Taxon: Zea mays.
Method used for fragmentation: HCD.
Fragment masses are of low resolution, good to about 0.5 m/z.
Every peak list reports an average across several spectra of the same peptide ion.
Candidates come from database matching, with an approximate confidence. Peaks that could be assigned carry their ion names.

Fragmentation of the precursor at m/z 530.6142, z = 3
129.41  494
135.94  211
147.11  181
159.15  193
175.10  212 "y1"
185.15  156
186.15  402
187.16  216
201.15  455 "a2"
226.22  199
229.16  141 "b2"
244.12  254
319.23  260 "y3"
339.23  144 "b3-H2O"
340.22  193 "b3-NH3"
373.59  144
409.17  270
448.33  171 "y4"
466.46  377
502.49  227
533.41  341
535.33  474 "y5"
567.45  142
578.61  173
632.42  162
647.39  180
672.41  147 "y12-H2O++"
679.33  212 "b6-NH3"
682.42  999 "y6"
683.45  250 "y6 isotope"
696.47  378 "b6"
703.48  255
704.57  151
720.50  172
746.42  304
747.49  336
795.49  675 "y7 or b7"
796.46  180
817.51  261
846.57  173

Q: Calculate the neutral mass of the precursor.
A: A neutral mass of 1588.821 Da follows from (m/z − 1.00728) × 3.

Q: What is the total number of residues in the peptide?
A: It contains 14 residues.

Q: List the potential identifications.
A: DIKPQNVIFSEGSR
Probability: 99%
Other candidates: none close

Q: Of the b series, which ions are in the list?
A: b2 and b6.

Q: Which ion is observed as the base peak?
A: Ion: y6. m/z: 682.42. Corresponds to the last 6 residues (FSEGSR), charge 1+.